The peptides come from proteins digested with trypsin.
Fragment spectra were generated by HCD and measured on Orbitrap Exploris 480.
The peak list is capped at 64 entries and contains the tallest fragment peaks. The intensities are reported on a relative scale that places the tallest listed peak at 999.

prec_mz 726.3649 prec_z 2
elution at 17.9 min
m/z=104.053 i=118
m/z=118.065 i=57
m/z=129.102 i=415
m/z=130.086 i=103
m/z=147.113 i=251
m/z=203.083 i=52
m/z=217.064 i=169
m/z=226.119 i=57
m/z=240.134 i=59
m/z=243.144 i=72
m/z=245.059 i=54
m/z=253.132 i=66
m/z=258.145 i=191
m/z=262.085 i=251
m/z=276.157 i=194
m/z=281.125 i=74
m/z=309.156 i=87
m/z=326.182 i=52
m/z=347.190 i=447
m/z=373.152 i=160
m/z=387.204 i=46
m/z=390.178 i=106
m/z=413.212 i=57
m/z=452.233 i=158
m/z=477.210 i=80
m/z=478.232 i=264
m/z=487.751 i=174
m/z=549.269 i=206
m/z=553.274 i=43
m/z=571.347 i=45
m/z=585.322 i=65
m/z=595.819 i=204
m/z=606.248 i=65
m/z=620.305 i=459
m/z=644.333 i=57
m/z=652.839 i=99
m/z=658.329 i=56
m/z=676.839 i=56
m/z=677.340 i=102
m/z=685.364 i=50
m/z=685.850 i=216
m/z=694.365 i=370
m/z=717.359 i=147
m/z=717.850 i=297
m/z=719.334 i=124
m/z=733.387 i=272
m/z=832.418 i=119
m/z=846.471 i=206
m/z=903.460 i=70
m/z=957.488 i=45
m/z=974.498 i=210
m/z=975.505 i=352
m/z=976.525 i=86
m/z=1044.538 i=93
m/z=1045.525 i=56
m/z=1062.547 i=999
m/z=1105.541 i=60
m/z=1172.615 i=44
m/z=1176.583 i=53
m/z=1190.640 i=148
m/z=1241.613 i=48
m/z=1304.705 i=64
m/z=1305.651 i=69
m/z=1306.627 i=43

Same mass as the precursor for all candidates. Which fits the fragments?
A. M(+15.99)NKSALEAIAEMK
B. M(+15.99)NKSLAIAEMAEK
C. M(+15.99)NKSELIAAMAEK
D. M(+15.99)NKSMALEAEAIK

C (M(+15.99)NKSELIAAMAEK). How many b and y ions match? 14 for A, 18 for B, 27 for C and 10 for D.

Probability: 0.99
Fragment annotation: 104.053: M immonium | 129.102: y1-H2O | 130.086: y1-NH3 | 147.113: y1 | 203.083: int. AM | 243.144: int. NK | 245.059: b2-NH3 | 258.145: y2-H2O | 262.085: b2 | 276.157: y2 | 326.182: b3-CH4SO | 347.190: y3 | 373.152: b3-NH3 | 387.204: int. IAAM | 390.178: b3 | 413.212: b4-CH4SO | 452.233: b8²⁺ | 477.210: b4 | 478.232: y4 | 487.751: b9²⁺ | 549.269: y5 | 553.274: b10²⁺ | 595.819: y11²⁺ | 606.248: b5 | 620.305: y6 | 644.333: y12-NH3²⁺ | 652.839: y12²⁺ | 694.365: p-CH4SO²⁺ | 717.359: p-H2O²⁺ | 717.850: p-NH3²⁺ | 719.334: b6 | 733.387: y7 | 832.418: b7 | 846.471: y8 | 903.460: b8 | 974.498: b9 | 975.505: y9 | 1044.538: y10-H2O | 1045.525: y10-NH3 | 1062.547: y10 | 1105.541: b10 | 1172.615: y11-H2O | 1176.583: b11 | 1190.640: y11 | 1241.613: b12-CH4SO | 1304.705: y12